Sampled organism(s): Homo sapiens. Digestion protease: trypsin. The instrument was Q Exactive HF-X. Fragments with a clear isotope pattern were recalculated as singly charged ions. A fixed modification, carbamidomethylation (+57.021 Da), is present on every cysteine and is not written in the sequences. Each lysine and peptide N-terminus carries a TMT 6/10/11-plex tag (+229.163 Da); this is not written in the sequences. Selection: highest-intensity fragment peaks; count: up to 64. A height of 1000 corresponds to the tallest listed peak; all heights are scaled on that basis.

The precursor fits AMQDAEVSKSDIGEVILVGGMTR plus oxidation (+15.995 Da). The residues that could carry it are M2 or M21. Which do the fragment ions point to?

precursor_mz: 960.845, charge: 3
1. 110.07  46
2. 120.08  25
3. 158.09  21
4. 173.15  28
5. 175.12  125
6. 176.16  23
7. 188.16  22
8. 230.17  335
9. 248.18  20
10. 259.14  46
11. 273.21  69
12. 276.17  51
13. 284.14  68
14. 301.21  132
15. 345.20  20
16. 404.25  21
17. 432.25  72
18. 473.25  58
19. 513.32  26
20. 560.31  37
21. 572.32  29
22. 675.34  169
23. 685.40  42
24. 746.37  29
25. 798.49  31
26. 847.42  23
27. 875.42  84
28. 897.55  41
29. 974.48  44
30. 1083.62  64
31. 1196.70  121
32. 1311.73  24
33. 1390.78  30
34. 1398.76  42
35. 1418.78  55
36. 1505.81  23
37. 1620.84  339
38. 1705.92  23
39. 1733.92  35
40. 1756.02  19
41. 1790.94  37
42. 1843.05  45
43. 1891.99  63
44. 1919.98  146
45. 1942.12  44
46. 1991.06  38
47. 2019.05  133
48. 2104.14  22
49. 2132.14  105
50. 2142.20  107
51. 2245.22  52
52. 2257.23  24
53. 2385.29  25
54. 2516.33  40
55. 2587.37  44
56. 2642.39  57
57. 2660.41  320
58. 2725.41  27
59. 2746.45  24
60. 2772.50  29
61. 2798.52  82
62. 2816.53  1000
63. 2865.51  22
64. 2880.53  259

M21 bears the modification, and the peptide is AMQDAEVSKSDIGEVILVGGM[+15.9949]TR. M21, not M2, is consistent with b(4) at 675.34, b(11) at 1620.84 and b(14) at 1919.98.

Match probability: 0.99
Fragment matches: b(11) (1620.84) | intact tag (230.17) | precursor (2880.53) | b(4) (675.34) | b(14) (1919.98) | b(15) (2019.05) | b(1) (301.21) | y(1) (175.12) | y(12)-CH4SO (1196.70) | y(19)-CH4SO (2142.20) | b(16) (2132.14) | b(6) (875.42) | b(2) (432.25) | a(1) (273.21) | y(11)-CH4SO (1083.62) | a(14) (1891.99) | y(5)-CH4SO (473.25) | b(9) (1418.78) | b(17) (2245.22) | y(2) (276.17) | y(2)-NH3 (259.14) | y(16)-CH4SO (1843.05) | b(7) (974.48) | b(21)-H2O (2587.37) | y(17)-CH4SO (1942.12) | y(14)-CH4SO (1398.76) | y(7)-CH4SO (685.40) | y(9)-CH4SO (897.55) | y(22)-CH4SO (2516.33) | a(15) (1991.06) | b(13) (1790.94) | b(3) (560.31) | b(12) (1733.92) | y(8)-CH4SO (798.49) | a(9) (1390.78) | y(6)-CH4SO (572.32) | b(5) (746.37) | y(21)-CH4SO (2385.29) | y(13)-CH4SO (1311.73) | y(20)-CH4SO (2257.23) | b(10) (1505.81) | a(6) (847.42) | a(12) (1705.92) | a(16) (2104.14) | y(1)-NH3 (158.09) | a(2) (404.25) | y(15)-CH4SO (1756.02)